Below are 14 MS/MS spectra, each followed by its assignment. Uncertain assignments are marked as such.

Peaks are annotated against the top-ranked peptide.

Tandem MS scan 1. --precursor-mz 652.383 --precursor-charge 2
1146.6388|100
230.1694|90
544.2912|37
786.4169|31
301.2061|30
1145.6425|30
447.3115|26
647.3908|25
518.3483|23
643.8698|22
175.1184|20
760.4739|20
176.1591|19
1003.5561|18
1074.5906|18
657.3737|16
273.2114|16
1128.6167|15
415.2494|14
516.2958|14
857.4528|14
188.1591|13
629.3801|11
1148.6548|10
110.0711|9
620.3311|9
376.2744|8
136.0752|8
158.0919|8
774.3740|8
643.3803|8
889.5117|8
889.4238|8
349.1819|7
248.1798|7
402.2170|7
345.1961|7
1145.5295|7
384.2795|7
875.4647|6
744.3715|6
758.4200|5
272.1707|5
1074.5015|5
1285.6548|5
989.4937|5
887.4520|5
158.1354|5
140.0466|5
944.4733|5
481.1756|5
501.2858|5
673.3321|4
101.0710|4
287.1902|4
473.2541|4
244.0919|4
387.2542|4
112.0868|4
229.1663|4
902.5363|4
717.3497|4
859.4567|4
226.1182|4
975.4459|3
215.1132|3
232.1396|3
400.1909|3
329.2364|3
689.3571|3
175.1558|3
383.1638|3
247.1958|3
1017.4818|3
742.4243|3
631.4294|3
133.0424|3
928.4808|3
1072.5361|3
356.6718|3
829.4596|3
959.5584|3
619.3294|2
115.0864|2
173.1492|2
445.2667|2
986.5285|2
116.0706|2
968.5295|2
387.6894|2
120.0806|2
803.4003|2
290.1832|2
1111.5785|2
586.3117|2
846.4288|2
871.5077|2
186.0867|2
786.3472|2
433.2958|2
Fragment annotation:
230.17	tag ion
544.29	b3
447.31	y2
643.87	parent-NH3(2+)
760.47	y5
516.30	a3
857.45	b6
376.27	y1
643.38	parent-H2O(2+)
345.20	b1
744.37	b5
673.33	b4
101.07	immonium Q
473.25	b2
631.43	y4
829.46	a6
Leading candidate: [TMT6plex]-DQAEAIAK[TMT6plex]
Chance of being right: 99%
From protein: ENTH domain-containing protein (NEMVEDRAFT_v1g172080, A7SM92)

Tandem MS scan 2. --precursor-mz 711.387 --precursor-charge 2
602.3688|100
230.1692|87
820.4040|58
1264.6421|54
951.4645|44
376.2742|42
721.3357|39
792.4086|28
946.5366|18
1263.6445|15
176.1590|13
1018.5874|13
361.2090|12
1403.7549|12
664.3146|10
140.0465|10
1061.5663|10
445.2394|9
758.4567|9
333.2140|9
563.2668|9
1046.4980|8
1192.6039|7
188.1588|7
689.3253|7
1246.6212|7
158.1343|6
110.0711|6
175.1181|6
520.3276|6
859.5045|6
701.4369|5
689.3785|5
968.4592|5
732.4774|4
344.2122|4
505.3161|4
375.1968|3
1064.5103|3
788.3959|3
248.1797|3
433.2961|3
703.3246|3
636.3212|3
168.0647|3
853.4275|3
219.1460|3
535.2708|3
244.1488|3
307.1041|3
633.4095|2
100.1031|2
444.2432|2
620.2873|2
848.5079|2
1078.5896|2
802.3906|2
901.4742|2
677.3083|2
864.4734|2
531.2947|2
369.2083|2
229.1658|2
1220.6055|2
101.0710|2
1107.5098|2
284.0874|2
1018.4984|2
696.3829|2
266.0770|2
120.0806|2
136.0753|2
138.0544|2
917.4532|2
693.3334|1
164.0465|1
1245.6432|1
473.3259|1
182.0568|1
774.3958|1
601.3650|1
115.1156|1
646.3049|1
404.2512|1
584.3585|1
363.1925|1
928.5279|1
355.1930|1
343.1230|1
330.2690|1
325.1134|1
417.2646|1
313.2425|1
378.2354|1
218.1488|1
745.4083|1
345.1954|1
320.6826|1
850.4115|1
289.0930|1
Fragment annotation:
602.37	y3
230.17	tag ion
820.40	b6
376.27	y1
721.34	b5
792.41	a6
946.54	y7
361.21	b1
664.31	b4
1061.57	y8
758.46	y5
333.21	a1
563.27	b3
1046.50	b8
859.50	y6
701.44	y4
505.32	y2
703.32	b5-H2O
636.32	a4
535.27	a3
802.39	b6-H2O
1018.50	a8
917.45	b7
646.30	b4-H2O
584.36	y3-H2O
928.53	y7-H2O
355.19	int TGVP
Leading candidate: [TMT6plex]-MDSTGVPEK[TMT6plex]
Chance of being right: 99%
From protein: Adenylate cyclase type 9 (NEMVEDRAFT_v1g87462, A7RN58)

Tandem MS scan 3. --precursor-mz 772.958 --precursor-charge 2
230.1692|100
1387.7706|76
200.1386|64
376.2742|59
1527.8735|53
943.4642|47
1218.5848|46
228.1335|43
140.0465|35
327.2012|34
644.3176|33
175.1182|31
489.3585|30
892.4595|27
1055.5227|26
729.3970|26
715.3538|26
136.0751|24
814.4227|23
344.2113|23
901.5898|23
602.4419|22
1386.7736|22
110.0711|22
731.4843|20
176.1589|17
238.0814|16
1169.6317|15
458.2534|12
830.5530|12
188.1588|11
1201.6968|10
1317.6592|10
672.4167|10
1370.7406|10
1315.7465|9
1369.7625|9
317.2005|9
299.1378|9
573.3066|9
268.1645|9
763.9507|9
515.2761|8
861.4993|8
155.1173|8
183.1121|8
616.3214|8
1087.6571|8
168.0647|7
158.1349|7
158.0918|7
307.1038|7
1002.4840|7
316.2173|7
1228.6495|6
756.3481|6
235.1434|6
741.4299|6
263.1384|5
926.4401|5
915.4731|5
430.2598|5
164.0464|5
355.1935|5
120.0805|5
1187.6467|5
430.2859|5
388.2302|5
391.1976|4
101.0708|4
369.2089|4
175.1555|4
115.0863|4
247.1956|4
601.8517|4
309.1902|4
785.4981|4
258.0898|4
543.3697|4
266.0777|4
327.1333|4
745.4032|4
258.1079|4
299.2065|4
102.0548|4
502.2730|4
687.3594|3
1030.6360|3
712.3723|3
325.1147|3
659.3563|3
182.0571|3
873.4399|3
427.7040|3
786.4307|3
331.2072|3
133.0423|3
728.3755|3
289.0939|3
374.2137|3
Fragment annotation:
230.17	tag ion
376.27	y1
943.46	b7
644.32	b4
489.36	y2
715.35	b5
814.42	b6
344.21	b1
901.59	y6
602.44	y3
731.48	y4
1169.63	b9
458.25	b2
830.55	y5
1201.70	y9
763.95	parent-H2O(2+)
515.28	b3
616.32	a4
1087.66	y8
316.22	a1
926.44	b7-NH3
915.47	a7
430.26	a2
258.11	int GEA
102.05	immonium E
687.36	a5
1030.64	y7
786.43	a6
Leading candidate: [TMT6plex]-NNGEAVEILK[TMT6plex]
Chance of being right: 99%
From protein: Multiple PDZ domain protein (NEMVEDRAFT_v1g216282, A7SRG3)

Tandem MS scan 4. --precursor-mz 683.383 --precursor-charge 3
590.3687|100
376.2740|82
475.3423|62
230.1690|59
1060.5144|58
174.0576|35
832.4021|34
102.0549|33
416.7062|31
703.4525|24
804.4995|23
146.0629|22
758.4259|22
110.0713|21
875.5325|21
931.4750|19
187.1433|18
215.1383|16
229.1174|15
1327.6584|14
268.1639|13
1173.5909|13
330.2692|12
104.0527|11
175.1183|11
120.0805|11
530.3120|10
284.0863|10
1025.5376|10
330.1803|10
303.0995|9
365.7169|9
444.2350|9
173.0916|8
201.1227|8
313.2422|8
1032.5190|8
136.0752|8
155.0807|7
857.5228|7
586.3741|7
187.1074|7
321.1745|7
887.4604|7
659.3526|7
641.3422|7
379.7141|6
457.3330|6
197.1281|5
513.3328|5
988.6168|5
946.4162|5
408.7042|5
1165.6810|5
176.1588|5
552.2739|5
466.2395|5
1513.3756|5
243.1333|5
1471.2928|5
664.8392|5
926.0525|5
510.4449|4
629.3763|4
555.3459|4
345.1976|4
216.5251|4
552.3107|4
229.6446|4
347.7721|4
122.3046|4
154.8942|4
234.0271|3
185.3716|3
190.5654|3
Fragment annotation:
590.37	y3
376.27	y1
475.34	y2
230.17	tag ion
1060.51	b7
174.06	b1
832.40	b5
102.05	immonium E
416.71	b5(2+)
703.45	y4
804.50	y5
146.06	a1
875.53	y6
931.48	b6
187.14	int TL-CO
215.14	int TL
229.12	int VE
1173.59	b8
104.05	immonium M
530.31	int GDK[TMT6plex]
303.10	b2
173.09	int AT
201.12	int VE-CO
1032.52	a7
155.08	int AT-H2O
857.52	y6-H2O
586.37	int K[TMT6plex]VE
659.35	int EGDK[TMT6plex]
457.33	y2-H2O
197.13	int TL-H2O
988.62	y7
466.24	b6(2+)
243.13	int EI
629.38	int GDK[TMT6plex]V
Leading candidate: [Acetyl]-MEGDK[TMT6plex]VEIATLDVK[TMT6plex]
Chance of being right: 99%
From protein: SHSP domain-containing protein (NEMVEDRAFT_v1g129111, A7SRS3)

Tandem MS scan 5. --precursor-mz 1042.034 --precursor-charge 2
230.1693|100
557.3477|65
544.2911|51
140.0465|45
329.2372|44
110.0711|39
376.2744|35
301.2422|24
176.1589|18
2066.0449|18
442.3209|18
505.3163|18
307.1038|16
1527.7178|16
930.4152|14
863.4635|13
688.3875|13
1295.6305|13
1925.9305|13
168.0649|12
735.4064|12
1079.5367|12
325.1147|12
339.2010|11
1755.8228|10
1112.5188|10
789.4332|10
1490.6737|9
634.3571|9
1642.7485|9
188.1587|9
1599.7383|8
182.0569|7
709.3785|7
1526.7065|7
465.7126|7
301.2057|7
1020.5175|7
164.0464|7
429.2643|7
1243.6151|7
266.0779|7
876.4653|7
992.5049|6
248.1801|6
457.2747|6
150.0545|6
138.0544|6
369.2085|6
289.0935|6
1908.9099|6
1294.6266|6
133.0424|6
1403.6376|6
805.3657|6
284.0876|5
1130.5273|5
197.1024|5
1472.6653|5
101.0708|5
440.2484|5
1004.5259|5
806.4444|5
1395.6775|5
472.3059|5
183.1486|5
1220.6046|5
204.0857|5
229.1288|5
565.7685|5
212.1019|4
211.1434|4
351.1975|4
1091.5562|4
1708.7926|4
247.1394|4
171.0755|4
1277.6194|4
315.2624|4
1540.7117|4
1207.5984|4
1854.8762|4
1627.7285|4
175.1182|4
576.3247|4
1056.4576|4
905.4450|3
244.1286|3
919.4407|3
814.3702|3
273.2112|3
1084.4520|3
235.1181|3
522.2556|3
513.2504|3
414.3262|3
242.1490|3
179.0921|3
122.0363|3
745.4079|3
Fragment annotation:
230.17	tag ion
557.35	b3
329.24	b1
376.27	y1
301.24	a1
442.32	b2
505.32	y2
863.46	y6
688.39	b4
735.41	y4
1079.54	y8
789.43	b5
634.36	y3
1526.71	y12
876.47	b6
992.50	y7
1294.63	y10
101.07	immonium Q
1004.53	b7
806.44	y5
1395.68	y11
1220.60	b9
1091.56	b8
1277.62	b10
1207.60	y9
414.33	a2
Leading candidate: [TMT6plex]-VLDMTSQSEGATEEK[TMT6plex]
Chance of being right: 99%
From protein: MICOS complex subunit (NEMVEDRAFT_v1g210155, A7SCI9)

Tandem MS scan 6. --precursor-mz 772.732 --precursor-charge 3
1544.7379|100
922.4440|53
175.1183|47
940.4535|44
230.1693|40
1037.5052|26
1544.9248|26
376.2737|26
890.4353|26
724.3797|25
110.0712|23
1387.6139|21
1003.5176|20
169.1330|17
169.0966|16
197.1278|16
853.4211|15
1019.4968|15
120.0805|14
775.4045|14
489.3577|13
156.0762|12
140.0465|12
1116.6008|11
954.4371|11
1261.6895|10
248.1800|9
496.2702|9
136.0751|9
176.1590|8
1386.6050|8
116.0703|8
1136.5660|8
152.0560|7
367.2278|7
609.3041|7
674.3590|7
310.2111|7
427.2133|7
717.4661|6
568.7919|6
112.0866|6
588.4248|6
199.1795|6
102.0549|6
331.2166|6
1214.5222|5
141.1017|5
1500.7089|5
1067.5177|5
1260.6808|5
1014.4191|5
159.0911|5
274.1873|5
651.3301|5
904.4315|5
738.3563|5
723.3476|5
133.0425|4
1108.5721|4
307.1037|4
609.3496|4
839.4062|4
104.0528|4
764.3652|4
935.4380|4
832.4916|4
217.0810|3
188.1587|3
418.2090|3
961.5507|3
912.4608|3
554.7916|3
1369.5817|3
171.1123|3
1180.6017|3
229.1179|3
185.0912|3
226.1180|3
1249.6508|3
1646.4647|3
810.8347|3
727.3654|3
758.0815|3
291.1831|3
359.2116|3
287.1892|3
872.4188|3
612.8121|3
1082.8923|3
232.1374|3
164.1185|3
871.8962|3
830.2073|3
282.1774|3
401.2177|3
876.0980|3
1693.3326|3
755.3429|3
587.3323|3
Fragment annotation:
922.44	b6-H2O
175.12	y1
940.45	b6
230.17	tag ion
1037.51	b7
890.44	y8-CH4SO
724.38	b4
110.07	immonium H
1003.52	y9-CH4SO
853.42	b5
1019.50	b7-H2O
775.40	y7-CH4SO
1116.60	y10-CH4SO
954.44	y8
496.27	b2
1136.57	b8
367.23	b1
674.36	y6-CH4SO
310.21	int PVL
427.21	b5(2+)
568.79	b8(2+)
112.09	immonium R-NH3
102.05	immonium E
1067.52	y9
274.19	y2
651.33	y5
738.36	y6
1108.57	a8
609.35	b3
839.41	y7
104.05	immonium M
418.21	b5-H2O(2+)
912.46	a6
1180.60	y10
1249.65	b9
587.33	y5-CH4SO
Leading candidate: [TMT6plex]-HELDESPVLIDTSMM[Oxidation]VVR
Chance of being right: 55%
Not ruled out: [TMT6plex]-HELDESPVLIDTSM[Oxidation]MVVR (prob. 40%)
From protein: WD repeat-containing protein 35 (NEMVEDRAFT_v1g200609, A7RQI9)

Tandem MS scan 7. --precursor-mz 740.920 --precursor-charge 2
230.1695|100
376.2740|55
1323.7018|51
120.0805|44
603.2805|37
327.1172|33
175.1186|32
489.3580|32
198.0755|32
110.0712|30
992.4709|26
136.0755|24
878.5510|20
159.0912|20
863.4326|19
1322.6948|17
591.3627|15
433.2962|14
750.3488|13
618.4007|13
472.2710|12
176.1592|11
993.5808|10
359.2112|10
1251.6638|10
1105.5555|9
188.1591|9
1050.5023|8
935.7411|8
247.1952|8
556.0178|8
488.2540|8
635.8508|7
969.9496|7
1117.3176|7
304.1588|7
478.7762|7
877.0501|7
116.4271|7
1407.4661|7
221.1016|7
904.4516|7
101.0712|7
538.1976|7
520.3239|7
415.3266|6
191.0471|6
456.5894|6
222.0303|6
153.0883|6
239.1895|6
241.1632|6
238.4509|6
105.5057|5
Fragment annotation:
230.17	tag ion
376.27	y1
120.08	immonium F
603.28	b3
489.36	y2
992.47	b6
878.55	y5
863.43	b5
750.35	b4
618.40	y3
993.58	y6
359.21	b1
1105.56	b7
488.25	b2
Leading candidate: [TMT6plex]-EEDFLEIK[TMT6plex]
Chance of being right: 99%
From protein: CRAL-TRIO domain-containing protein (NEMVEDRAFT_v1g247137, A7SSI7)

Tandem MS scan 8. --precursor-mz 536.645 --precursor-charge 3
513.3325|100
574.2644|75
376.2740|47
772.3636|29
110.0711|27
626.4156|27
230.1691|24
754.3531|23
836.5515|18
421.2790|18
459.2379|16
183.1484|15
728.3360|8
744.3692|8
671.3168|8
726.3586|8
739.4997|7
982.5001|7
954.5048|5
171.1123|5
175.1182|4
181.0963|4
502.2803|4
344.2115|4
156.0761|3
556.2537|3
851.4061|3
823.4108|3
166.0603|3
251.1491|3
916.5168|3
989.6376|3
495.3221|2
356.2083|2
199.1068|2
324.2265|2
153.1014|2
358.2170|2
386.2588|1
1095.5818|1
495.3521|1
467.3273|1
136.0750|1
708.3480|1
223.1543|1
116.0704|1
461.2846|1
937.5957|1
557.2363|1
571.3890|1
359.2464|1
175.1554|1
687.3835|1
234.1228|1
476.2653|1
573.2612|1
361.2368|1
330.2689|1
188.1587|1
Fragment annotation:
513.33	y2
574.26	b3
376.27	y1
772.36	b5
110.07	immonium H
626.42	y3
230.17	tag ion
754.35	b5-H2O
836.55	y5
459.24	b2
744.37	a5
671.32	b4
739.50	y4
982.50	b7
954.50	a7
171.11	int PT-CO
181.10	int PT-H2O
344.21	b1
556.25	b3-H2O
851.41	b6-H2O
251.15	int IH
495.32	y2-H2O
199.11	int PT
324.23	int PLI
1095.58	b8
223.15	int IH-CO
461.28	int PLIH
937.60	y6
557.24	b3-NH3
359.25	y1-NH3
Leading candidate: [TMT6plex]-NDDPTPLIHK[TMT6plex]
Chance of being right: 99%
From protein: Aerolysin-like C-terminal domain-containing protein (NEMVEDRAFT_v1g244996, A7SFW2)

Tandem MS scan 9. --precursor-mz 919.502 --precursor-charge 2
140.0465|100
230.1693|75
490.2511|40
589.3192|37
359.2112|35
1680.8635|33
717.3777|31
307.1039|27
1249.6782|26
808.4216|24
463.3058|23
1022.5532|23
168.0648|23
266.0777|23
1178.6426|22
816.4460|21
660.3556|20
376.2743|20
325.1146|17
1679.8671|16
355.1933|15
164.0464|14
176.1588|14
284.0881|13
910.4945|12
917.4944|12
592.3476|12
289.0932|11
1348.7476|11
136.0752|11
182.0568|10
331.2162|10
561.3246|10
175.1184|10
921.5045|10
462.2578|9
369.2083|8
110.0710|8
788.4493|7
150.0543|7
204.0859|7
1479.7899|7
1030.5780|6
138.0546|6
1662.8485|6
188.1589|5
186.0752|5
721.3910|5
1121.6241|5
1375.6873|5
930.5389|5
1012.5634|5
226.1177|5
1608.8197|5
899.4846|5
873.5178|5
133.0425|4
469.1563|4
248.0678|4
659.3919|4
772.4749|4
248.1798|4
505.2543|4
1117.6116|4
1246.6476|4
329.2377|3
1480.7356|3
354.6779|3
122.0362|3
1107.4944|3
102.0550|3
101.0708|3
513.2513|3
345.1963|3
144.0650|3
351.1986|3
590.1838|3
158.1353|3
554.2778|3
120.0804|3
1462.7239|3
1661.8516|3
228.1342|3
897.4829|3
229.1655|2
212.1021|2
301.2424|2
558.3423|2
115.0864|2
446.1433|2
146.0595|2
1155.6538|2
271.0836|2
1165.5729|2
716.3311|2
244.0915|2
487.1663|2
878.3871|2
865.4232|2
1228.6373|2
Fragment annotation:
230.17	tag ion
490.25	b2
589.32	b3
359.21	b1
717.38	b5
1249.68	y10
808.42	y5
463.31	y2
1022.55	y7
1178.64	y9
816.45	b6
660.36	b4
376.27	y1
910.49	parent-H2O(2+)
917.49	b7
592.35	y3
1348.75	y11
331.22	a1
921.50	y6
462.26	a2
788.45	a6
1479.79	y12
1030.58	b8
721.39	y4
1121.62	y8
1375.69	b11
1012.56	b8-H2O
899.48	b7-H2O
1117.61	b9
1246.65	b10
102.06	immonium E
1462.72	b12
228.13	int VAG
1228.64	b10-H2O
Leading candidate: [TMT6plex]-EMVAGVTISEESK[TMT6plex]
Chance of being right: 99%
From protein: UDENN domain-containing protein (NEMVEDRAFT_v1g200924, A7RR92)

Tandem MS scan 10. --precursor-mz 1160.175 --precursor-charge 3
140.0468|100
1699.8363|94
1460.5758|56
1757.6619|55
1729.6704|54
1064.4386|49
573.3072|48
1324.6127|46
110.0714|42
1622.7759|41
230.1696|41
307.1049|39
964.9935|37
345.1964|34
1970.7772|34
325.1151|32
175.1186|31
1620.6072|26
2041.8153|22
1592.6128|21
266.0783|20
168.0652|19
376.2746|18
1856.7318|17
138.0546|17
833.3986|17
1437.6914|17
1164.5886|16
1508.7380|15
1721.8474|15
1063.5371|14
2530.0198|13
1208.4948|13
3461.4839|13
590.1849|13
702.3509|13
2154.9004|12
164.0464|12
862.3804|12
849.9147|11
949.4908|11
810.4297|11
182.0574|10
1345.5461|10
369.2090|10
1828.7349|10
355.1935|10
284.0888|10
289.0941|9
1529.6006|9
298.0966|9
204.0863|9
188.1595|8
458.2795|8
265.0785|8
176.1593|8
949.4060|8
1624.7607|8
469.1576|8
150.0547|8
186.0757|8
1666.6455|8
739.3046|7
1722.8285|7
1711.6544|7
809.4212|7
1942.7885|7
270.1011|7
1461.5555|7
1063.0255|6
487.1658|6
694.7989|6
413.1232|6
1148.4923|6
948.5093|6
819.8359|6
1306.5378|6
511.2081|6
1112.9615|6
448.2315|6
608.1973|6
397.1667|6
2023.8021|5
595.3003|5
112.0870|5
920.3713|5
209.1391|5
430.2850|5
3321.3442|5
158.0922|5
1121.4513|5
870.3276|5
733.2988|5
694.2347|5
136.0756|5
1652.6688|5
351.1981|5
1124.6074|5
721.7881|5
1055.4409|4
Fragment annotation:
1460.58	b11
1757.66	b13
1729.67	a13
1064.44	b7
573.31	b3
1324.61	y11
110.07	immonium H
1622.78	y14
230.17	tag ion
345.20	b1
1970.78	b15
175.12	y1
1620.61	b12
2041.82	b16
1592.61	a12
1856.73	b14
833.40	y7-NH3
1437.69	y12
1164.59	y10
1508.74	y13
1721.85	y15
1063.54	y9
2530.02	b20
1208.49	b9
702.35	b4
2154.90	b17
862.38	b5
949.49	y8
1345.55	b10
1828.73	a14
298.10	int C[Carbamidomethyl]H
458.28	b2
949.41	b6
1942.79	a15
270.10	int C[Carbamidomethyl]H-CO
413.12	int HDC[Carbamidomethyl]
1306.54	b21-NH3(2+)
511.21	int C[Carbamidomethyl]HVN
448.23	y3
397.17	int C[Carbamidomethyl]HV
2023.80	b16-H2O
595.30	y4
112.09	immonium R-NH3
430.29	a2
158.09	y1-NH3
1121.45	b8
870.33	b13-H2O(2+)
721.79	b11-H2O(2+)
Leading candidate: [TMT6plex]-DIDEC[Carbamidomethyl]SDGSHDC[Carbamidomethyl]HVNAIC[Carbamidomethyl]TNVPGTFLC[Carbamidomethyl]R
Chance of being right: 99%
From protein: EGF-like domain-containing protein (NEMVEDRAFT_v1g80370, A7RGE4)

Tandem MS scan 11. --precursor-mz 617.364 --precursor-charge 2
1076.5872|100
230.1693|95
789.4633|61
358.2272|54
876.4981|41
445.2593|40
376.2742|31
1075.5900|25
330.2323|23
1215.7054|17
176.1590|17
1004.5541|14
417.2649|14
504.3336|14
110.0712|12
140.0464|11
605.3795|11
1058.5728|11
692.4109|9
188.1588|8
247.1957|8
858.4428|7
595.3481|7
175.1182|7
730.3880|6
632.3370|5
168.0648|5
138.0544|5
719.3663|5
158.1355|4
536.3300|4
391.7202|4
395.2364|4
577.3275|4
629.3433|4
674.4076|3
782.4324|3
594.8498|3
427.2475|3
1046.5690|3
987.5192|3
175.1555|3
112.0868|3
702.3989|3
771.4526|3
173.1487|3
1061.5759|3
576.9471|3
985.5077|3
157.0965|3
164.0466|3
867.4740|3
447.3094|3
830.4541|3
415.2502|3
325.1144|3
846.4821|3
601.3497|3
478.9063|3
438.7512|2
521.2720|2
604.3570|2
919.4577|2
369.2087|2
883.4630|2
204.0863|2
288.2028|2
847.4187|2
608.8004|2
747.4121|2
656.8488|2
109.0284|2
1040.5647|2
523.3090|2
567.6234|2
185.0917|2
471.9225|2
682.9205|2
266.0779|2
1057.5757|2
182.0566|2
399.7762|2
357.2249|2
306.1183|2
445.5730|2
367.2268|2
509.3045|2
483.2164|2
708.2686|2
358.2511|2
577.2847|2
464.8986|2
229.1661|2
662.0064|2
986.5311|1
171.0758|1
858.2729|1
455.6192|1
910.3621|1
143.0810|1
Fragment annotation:
230.17	tag ion
789.46	y5
358.23	b1
876.50	y6
445.26	b2
376.27	y1
330.23	a1
417.26	a2
504.33	y2
605.38	y3
692.41	y4
858.44	b6
730.39	b5
395.24	y5(2+)
629.34	b4
674.41	y4-H2O
427.25	b2-H2O
702.40	a5
771.45	y5-H2O
830.45	a6
601.35	a4
438.75	y6(2+)
Leading candidate: [TMT6plex]-QSPSTQK[TMT6plex]
Chance of being right: 99%
From protein: RFX-type winged-helix domain-containing protein (NEMVEDRAFT_v1g96414, A7RX75)

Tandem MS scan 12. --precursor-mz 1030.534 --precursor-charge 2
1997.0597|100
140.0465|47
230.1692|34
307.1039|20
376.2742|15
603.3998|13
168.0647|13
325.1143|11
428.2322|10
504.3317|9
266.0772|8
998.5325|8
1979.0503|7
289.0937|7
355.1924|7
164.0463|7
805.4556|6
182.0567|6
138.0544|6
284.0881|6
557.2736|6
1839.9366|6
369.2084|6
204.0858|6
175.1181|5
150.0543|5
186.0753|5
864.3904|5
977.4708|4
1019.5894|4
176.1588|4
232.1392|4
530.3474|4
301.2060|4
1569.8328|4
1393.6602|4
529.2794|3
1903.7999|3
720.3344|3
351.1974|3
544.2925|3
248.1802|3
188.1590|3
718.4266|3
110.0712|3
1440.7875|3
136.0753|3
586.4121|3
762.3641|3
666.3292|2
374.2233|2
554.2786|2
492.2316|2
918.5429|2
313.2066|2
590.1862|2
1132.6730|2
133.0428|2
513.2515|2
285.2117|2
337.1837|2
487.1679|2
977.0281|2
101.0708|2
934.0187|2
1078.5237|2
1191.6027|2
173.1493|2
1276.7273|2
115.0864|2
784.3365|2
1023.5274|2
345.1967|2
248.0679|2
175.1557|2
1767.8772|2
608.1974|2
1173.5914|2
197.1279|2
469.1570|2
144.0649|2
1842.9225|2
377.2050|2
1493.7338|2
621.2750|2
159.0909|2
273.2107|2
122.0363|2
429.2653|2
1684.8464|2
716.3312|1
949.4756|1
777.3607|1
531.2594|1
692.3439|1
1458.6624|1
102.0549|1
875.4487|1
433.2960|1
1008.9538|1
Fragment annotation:
230.17	tag ion
376.27	y1
603.40	y3
428.23	b2-CH4SO
504.33	y2
998.53	parent-CH4SO(2+)
805.46	y5
557.27	b3-CH4SO
864.39	b6-CH4SO
977.47	b7-CH4SO
1019.59	y7
1393.66	b11-CH4SO
720.33	b4-CH4SO
718.43	y4
136.08	immonium Y
492.23	b2
918.54	y6
1132.67	y8
101.07	immonium Q
1078.52	b8-CH4SO
1191.60	b9-CH4SO
1276.73	y10
784.34	b4
377.21	b1
621.28	b3
777.36	b5-CH4SO
102.05	immonium E
Leading candidate: [TMT6plex]-M[Oxidation]DEYGSITISDVQK[TMT6plex]
Chance of being right: 90%
From protein: Uncharacterized protein (NEMVEDRAFT_v1g236748, A7RYG0)

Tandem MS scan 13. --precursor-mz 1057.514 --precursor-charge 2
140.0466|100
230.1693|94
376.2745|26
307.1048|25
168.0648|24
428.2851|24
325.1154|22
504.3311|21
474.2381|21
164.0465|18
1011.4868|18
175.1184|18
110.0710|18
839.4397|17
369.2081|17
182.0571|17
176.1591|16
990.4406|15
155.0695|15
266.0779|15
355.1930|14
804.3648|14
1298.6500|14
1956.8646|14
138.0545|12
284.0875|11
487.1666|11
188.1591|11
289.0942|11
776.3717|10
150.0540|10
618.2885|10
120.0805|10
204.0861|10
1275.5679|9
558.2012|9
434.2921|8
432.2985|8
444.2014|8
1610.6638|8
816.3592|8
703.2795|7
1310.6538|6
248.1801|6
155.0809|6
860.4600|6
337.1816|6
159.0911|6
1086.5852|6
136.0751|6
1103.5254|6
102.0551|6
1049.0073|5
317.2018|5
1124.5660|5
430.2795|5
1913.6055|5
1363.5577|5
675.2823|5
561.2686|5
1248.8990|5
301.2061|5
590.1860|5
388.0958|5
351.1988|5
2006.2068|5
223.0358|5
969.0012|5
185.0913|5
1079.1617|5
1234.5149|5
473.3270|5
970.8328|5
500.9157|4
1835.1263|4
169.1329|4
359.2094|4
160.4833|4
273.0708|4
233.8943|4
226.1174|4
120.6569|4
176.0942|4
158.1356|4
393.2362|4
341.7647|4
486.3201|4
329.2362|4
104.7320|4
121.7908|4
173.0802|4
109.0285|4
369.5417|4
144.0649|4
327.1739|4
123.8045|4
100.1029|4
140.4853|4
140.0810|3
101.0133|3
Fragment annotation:
230.17	tag ion
376.27	y1
504.33	y2
474.24	b2
1011.49	y7
839.44	y5
990.44	b6
804.36	b5
776.37	a5
618.29	b4
1275.57	b9
1610.66	b12
1310.65	y9
159.09	immonium W
136.08	immonium Y
1103.53	b7
102.06	immonium E
1049.01	parent-NH3(2+)
1124.57	y8
561.27	b3
359.21	b1
486.32	y2-H2O
Leading candidate: [TMT6plex]-EDSGWWIGDYGDQK[TMT6plex]
Chance of being right: 99%
From protein: Phosphoinositide phospholipase C (NEMVEDRAFT_v1g124290, A7SMY6)

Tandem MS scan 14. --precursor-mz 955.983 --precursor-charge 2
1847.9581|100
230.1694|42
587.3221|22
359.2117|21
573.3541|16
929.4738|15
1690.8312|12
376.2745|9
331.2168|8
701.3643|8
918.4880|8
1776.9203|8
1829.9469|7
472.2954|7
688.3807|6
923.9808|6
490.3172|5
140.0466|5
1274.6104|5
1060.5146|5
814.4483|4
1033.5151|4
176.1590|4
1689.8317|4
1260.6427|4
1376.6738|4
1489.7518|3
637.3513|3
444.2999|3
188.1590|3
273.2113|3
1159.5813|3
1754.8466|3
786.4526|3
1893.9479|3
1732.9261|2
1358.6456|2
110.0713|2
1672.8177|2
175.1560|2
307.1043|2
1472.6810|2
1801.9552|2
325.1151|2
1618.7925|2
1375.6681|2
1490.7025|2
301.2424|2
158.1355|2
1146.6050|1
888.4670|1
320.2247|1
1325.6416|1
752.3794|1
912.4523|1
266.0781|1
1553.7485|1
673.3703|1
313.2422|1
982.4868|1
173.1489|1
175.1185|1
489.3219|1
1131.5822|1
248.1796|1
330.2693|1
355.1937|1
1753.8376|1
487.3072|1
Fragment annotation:
230.17	tag ion
587.32	b3
359.21	b1
573.35	y3-CH4SO
929.47	b6
376.27	y1
331.22	a1
701.36	b4
918.49	y6-CH4SO
472.30	b2
688.38	y4-CH4SO
923.98	parent-CH4SO(2+)
490.32	y2
1274.61	b9
1060.51	b7
814.45	b5
1033.52	y7-CH4SO
1260.64	y9-CH4SO
637.35	y3
444.30	a2
1159.58	b8
786.45	a5
1375.67	y10-CH4SO
1146.61	y8-CH4SO
752.38	y4
912.45	b6-NH3
673.37	a4
982.49	y6
1131.58	a8
Leading candidate: [TMT6plex]-EIDNLDMVDM[Oxidation]NK[TMT6plex]
Chance of being right: 99%
From protein: Laminin subunit gamma-1 (NEMVEDRAFT_v1g119462, A7SIF3)

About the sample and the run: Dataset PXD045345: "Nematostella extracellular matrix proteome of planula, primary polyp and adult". The material is from Nematostella vectensis. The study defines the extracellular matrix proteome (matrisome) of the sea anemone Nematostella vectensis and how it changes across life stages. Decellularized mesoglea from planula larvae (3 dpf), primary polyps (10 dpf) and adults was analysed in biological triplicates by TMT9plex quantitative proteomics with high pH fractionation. Protein cleavage by trypsin. Tandem mass spectra were obtained on Q Exactive.